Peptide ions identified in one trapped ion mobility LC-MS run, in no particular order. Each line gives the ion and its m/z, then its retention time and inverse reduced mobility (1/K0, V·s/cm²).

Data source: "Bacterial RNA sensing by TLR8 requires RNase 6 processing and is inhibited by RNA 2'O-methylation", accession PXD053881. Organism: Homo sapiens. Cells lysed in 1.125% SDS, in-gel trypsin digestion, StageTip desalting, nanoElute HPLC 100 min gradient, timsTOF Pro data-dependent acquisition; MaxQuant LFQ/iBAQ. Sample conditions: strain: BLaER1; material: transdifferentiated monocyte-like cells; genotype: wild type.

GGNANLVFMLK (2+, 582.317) RT 66.9 min; 1/K0 = 0.904
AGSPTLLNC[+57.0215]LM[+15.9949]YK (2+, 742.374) RT 63.5 min; 1/K0 = 1.002
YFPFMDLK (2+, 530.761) RT 78.2 min; 1/K0 = 0.870
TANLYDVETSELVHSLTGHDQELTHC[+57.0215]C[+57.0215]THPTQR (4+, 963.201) RT 70.2 min; 1/K0 = 1.099
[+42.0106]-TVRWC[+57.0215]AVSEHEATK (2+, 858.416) RT 29.6 min; 1/K0 = 1.037
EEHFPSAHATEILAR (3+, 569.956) RT 37.7 min; 1/K0 = 0.825
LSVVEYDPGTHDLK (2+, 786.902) RT 44.3 min; 1/K0 = 1.050
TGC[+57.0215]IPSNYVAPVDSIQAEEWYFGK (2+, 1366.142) RT 84.3 min; 1/K0 = 1.364
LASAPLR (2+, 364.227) RT 15.8 min; 1/K0 = 0.724
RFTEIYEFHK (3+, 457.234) RT 33.1 min; 1/K0 = 0.758
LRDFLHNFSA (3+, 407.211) RT 55.3 min; 1/K0 = 0.709
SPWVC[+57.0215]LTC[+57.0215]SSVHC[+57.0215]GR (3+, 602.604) RT 46.0 min; 1/K0 = 0.880
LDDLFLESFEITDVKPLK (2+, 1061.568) RT 87.6 min; 1/K0 = 1.299
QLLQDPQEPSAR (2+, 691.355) RT 29.7 min; 1/K0 = 0.957
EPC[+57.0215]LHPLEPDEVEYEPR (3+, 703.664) RT 54.7 min; 1/K0 = 0.893
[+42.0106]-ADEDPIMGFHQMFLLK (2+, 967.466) RT 86.8 min; 1/K0 = 1.154
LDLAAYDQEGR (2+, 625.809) RT 43.2 min; 1/K0 = 0.922
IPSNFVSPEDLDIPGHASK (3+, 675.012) RT 66.5 min; 1/K0 = 0.929
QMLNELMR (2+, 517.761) RT 47.2 min; 1/K0 = 0.878
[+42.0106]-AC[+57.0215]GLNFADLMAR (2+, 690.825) RT 82.4 min; 1/K0 = 0.953